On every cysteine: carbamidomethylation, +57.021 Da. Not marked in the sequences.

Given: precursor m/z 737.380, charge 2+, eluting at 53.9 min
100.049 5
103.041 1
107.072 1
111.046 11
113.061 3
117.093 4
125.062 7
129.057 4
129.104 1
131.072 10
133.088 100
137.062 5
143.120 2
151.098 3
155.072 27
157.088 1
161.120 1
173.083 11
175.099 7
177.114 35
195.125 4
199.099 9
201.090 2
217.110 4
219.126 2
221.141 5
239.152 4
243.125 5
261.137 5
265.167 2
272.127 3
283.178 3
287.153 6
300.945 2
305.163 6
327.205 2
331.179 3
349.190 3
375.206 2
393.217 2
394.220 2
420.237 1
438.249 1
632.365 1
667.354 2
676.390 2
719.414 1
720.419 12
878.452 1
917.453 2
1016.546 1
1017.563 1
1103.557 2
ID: AEAVSVSYPEFFK (90%)
Bonds covered: 5 of 12
Taxon: Carnobacterium maltaromaticum
Observed mass: 1472.745 Da
Ion assignments:
100.049 5 n/a
103.041 1 n/a
107.072 1 n/a
111.046 11 n/a
113.061 3 n/a
117.093 4 n/a
125.062 7 n/a
129.057 4 n/a
129.104 1 y1-H2O
131.072 10 n/a
133.088 100 n/a
137.062 5 n/a
143.120 2 n/a
151.098 3 n/a
155.072 27 n/a
157.088 1 n/a
161.120 1 n/a
173.083 11 n/a
175.099 7 n/a
177.114 35 n/a
195.125 4 n/a
199.099 9 n/a
201.090 2 b2
217.110 4 n/a
219.126 2 n/a
221.141 5 n/a
239.152 4 n/a
243.125 5 n/a
261.137 5 n/a
265.167 2 n/a
272.127 3 b3
283.178 3 n/a
287.153 6 n/a
300.945 2 n/a
305.163 6 n/a
327.205 2 n/a
331.179 3 n/a
349.190 3 n/a
375.206 2 n/a
393.217 2 n/a
394.220 2 n/a
420.237 1 n/a
438.249 1 n/a
632.365 1 n/a
667.354 2 y5
676.390 2 n/a
719.414 1 n/a
720.419 12 n/a
878.452 1 n/a
917.453 2 y7
1016.546 1 n/a
1017.563 1 n/a
1103.557 2 y9

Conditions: Experimental condition: material: bacterial cells; medium: meat simulation medium; time: exponential growth phase. Proteins were subjected to digestion with trypsin. Fragmentation was carried out by HCD, with Q Exactive HF-X as the instrument.